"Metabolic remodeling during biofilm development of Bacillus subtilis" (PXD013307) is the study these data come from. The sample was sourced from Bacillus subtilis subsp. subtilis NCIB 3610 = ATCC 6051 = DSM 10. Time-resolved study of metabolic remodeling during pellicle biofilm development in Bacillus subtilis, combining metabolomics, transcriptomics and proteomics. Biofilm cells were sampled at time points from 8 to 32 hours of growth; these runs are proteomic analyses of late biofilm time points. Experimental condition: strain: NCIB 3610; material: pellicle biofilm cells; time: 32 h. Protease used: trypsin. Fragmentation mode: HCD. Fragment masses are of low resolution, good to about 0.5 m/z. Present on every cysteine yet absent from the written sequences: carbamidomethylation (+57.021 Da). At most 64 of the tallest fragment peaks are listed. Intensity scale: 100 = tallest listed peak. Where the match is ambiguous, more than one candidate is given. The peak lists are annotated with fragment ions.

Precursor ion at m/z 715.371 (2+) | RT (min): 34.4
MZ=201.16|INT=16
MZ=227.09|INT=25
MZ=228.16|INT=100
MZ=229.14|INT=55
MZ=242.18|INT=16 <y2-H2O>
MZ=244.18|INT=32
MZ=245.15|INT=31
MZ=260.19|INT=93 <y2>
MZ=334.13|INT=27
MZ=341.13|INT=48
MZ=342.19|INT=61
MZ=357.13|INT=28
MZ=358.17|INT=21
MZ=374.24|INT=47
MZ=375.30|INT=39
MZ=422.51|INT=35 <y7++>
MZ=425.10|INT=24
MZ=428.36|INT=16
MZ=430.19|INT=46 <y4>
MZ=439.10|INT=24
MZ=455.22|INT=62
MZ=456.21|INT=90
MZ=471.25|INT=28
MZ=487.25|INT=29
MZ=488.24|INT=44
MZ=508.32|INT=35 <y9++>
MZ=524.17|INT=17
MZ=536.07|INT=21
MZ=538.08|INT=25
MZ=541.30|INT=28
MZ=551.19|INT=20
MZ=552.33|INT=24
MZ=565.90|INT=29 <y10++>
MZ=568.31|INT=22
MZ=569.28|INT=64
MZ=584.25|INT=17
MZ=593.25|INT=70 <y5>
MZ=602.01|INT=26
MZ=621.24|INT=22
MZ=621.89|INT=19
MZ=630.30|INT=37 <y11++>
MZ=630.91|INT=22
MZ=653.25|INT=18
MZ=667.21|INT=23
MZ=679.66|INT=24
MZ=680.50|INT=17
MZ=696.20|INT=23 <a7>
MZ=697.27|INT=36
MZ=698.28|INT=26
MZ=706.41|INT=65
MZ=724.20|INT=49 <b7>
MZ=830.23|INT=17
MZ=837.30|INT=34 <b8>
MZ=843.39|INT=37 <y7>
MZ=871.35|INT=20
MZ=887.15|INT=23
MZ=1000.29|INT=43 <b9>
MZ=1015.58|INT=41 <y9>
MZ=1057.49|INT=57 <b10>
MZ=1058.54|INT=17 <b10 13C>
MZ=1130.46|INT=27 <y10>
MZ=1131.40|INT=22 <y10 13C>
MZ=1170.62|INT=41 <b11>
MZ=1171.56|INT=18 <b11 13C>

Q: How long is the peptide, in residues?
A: It has 13 residues.

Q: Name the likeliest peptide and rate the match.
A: AVEDGDHIYGIIK [99%]

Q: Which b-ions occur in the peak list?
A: b7, b8, b9, b10 and b11.